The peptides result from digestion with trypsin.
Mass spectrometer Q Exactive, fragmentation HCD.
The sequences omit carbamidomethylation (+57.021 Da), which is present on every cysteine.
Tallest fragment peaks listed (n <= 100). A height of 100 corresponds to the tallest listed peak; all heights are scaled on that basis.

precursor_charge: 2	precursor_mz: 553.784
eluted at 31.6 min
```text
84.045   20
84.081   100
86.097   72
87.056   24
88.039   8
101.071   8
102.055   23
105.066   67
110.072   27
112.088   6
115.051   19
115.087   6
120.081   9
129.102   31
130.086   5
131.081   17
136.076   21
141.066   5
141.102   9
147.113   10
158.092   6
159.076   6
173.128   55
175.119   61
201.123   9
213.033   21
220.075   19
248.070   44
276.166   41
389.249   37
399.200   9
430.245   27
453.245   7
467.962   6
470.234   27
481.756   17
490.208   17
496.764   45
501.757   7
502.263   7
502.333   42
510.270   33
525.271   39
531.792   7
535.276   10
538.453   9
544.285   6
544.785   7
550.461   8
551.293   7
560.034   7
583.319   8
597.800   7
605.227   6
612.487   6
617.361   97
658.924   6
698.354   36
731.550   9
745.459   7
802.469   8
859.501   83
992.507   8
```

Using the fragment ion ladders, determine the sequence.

Precursor (2+) at m/z 553.784: neutral mass 1105.553 Da.

y ions in order from the C-terminus, measured from water plus a proton (19.018):
y1 175.119: +156.101 = R
y2 276.166: +101.047 = T
y3 389.249: +113.083 = L/I
y4 502.333: +113.084 = L/I
y5 617.361: +115.028 = D
y(n) 859.501: +242.140 = a gap that could be E + L/I, or K + N
Last y -> MH+ (whole peptide): 247.06 = a gap that could be C(+57.02) + S

b series, N-terminal end first, starting from the mass of a proton (1.007):
b2 248.070: +247.063 = a gap that could be C(+57.02) + S
b(n) 490.208: +242.138 = a gap that could be E + L/I, or K + N
b(n) 605.227: +115.019 = D

Sequence with mass gaps: [gap 247.063][gap 242.138]DLLTR. I and L are not distinguished.

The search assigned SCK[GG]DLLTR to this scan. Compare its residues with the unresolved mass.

SC[Carbamidomethyl] accounts for the 247.063 gap (calc. 247.063).
K[GG] accounts for the 242.138 gap (calc. 242.138).
Whole peptide: calculated 1105.555 Da, measured 1105.553.

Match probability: 99%
Peak labels: 86.10: immonium L/I; 88.04: immonium D; 112.09: immonium R-NH3; 158.09: y1-NH3+; 175.12: y1+; 220.08: a2+; 248.07: b2+; 276.17: y2+; 389.25: y3+; 490.21: b3+; 501.76: y7-NH3++; 502.26: y7-NH3++ iso1; 502.33: y4+; 510.27: y7++; 544.79: precursor-H2O++; 605.23: b4+; 617.36: y5+; 859.50: y6+